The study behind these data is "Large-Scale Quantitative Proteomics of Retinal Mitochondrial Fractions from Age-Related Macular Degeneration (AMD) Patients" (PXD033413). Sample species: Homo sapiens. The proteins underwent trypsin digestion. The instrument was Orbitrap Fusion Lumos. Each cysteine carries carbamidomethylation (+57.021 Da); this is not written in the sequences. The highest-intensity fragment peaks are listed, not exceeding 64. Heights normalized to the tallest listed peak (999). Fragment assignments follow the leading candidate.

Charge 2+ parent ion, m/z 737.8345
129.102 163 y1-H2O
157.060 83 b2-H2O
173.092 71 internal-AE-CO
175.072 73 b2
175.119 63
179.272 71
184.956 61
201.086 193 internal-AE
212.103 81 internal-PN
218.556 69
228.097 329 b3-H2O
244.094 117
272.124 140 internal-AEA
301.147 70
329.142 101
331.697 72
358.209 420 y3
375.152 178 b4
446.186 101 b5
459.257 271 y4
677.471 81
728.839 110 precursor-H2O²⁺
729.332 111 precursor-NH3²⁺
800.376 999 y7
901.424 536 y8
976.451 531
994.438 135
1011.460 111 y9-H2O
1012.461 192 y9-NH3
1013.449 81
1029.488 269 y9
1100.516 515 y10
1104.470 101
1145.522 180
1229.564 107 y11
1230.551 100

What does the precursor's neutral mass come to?
1473.654 Da, which is the difference m/z − 1.00728 multiplied by 2.

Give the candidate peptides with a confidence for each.
1. SSAEAQTPEDTPNK (99%)

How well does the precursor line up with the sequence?
The deviation from the calculated m/z of 737.8364 is -2.6 ppm.

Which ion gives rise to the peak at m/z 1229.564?
The ion observed at m/z 1229.564 is y11. It represents the last 11 residues (EAQTPEDTPNK), charge 1+.

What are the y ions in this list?
y3, y4, y7, y8, y9, y10 and y11.

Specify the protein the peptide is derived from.
Trans-Golgi network integral membrane protein 2 (TGOLN2, O43493), residues 70 to 83.